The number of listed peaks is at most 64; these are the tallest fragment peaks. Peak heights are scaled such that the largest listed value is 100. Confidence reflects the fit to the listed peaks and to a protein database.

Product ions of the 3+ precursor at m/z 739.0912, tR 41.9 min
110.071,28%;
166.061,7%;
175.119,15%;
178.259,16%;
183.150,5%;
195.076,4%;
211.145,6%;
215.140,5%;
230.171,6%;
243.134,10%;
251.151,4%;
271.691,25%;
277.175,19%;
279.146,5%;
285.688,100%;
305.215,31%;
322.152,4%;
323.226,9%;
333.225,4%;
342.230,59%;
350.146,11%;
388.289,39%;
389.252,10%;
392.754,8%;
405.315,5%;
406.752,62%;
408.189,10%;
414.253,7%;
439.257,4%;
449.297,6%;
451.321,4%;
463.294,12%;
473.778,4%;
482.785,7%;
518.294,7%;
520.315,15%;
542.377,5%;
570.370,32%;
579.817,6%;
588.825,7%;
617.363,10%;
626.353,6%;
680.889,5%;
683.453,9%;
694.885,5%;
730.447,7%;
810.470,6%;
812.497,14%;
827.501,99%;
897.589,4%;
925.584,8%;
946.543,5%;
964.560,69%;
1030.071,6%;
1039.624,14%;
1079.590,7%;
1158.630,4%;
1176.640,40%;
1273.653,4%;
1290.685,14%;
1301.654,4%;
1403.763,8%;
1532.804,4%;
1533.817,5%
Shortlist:
1. (+304.21)-KHLEINPDHPIVETLR - fair, 65%
2. K(+304.21)HLEINPDHPIVETLR - speculative, 35%
Species: Mus musculus
Observed mass: 2214.252 Da
Assigned peaks for the leading candidate: 110.071 imm(H), 175.119 y1, 183.150 internal PI-CO, 211.145 internal PI, 215.140 internal TL, 243.134 internal LE, 251.151 internal HL, 277.175 b2-NH3^2+, 285.688 b2^2+, 305.215 cleaved tag, 333.225 b3-H2O^2+, 342.230 b3^2+, 350.146 internal PDH, 389.252 y3, 405.315 a1, 406.752 b4^2+, 414.253 y7^2+, 439.257 internal PIVE, 463.294 b5^2+, 473.778 y8-H2O^2+, 482.785 y8^2+, 518.294 y4, 520.315 b6^2+, 542.377 a2, 570.370 b2, 579.817 y10-H2O^2+, 588.825 y10^2+, 617.363 y5, 626.353 b8^2+, 683.453 b3, 694.885 b9^2+, 730.447 y6, 810.470 y7-NH3, 812.497 b4, 827.501 y7, 897.589 a5, 925.584 b5, 946.543 y8-H2O, 964.560 y8, 1039.624 b6, 1079.590 y9, 1158.630 y10-H2O, 1176.640 y10, 1273.653 y11-NH3, 1290.685 y11, 1403.763 y12, 1532.804 y13, 1533.817 y13 13C

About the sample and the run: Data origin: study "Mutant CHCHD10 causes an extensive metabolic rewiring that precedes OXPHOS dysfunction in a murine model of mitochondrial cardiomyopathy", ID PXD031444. Organism of origin: Mus musculus. Enzyme: trypsin. How were the spectra acquired? On Orbitrap Fusion Lumos, using HCD.